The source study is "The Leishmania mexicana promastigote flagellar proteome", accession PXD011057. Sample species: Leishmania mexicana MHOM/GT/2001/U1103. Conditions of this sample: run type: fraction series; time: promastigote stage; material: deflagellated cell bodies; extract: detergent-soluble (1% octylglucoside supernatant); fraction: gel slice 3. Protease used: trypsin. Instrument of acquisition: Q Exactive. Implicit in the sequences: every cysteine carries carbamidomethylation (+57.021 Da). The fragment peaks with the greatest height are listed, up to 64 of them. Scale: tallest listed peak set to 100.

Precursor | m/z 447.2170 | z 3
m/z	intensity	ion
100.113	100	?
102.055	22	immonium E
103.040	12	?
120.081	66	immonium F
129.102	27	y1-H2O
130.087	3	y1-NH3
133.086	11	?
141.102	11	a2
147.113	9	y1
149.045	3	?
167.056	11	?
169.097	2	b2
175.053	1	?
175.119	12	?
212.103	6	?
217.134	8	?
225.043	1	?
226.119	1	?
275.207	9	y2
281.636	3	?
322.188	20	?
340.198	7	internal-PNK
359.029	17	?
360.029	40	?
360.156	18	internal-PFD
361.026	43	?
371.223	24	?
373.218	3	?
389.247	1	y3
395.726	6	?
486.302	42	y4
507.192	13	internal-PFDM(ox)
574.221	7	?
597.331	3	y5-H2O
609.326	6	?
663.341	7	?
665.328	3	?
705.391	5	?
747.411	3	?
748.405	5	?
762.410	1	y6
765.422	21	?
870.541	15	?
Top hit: APFDM(ox)FEPNKK
ID confidence: 0.99
Mass error: +1.0 ppm | Explained intensity: 37% | Bond coverage: 6 of 10 | Protein: Heat shock protein 83-1 (LMXM_32_0312, E9B3L2) | Position in protein: 319-329 | Protein's organism: Leishmania mexicana | Residues whose order the peaks leave open: A1-P2, F3-M5, F6-E7